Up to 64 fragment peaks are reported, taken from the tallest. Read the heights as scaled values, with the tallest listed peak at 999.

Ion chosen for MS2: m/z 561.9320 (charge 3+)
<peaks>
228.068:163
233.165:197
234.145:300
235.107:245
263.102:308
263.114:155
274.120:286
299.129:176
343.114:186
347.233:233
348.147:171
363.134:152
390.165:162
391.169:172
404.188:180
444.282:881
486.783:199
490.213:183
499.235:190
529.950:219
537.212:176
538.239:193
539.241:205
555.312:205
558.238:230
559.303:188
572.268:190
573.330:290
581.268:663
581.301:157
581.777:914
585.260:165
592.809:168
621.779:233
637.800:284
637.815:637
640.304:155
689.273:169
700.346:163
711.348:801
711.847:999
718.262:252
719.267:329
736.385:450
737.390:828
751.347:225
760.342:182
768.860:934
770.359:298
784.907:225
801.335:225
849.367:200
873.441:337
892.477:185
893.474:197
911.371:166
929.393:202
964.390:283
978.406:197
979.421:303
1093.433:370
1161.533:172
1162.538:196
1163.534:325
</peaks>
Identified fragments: 711.847 (y11 2+ M+1), 768.860 (y12 2+), 444.282 (y4), 711.348 (y11 2+), 581.268 (y9 2+), 637.815 (y10 2+), 736.385 (y6), 873.441 (y7), 263.102 (b2), 234.145 (y2), 573.330 (y5), 235.107 (a2), 347.233 (y3), 539.241 (int(LC[Carbamidomethyl]QH)), 555.312 (y5-H2O), 1162.538 (y9 M+1), 572.268 (y9-H2O 2+), 760.342 (b12-H2O 2+), 1161.533 (y9), 390.165 (int(YEP))
Suggested sequence: FDFLC[Carbamidomethyl]QHYEPLSK, 0.99
Modifications: carbamidomethylation on C5 | Monoisotopic mass: 1682.7763 Da | Precursor error: -1.3 ppm | Explained intensity: 44% | Neutral mass: 1682.774 Da

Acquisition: The sample was sourced from Adineta vaga. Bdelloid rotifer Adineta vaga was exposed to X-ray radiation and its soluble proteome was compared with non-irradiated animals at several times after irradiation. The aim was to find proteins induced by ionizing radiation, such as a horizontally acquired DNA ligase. Recorded for this sample: material: whole animal soluble protein extract. Proteins were digested with trypsin. For these measurements the instrument was timsTOF Pro.